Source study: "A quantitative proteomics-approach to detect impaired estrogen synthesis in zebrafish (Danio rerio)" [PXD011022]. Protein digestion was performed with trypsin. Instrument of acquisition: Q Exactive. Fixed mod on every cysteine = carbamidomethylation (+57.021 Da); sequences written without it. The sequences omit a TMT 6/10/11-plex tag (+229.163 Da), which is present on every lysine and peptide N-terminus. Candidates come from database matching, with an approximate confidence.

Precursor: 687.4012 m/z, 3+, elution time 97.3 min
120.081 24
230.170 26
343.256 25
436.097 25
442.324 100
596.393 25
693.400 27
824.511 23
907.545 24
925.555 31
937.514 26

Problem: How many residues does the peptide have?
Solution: Residues: 15.

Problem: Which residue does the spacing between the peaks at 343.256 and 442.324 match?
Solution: Here the gap is 99.068, a match for valine (V) with its residue mass of 99.068.

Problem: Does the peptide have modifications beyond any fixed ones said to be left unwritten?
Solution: No, none.

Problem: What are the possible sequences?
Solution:
#1 LVPGLDTVVPFESTK | very high

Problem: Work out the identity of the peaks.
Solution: 442.32 is b_2 | 925.56 is b_7 | 693.40 is y_4 | 230.17 is whole tag | 937.51 is y_6 | 343.26 is b_1 | 596.39 is b_4 | 120.08 is F immonium | 907.55 is b_7-H2O | 824.51 is b_6

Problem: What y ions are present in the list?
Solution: y4 and y6.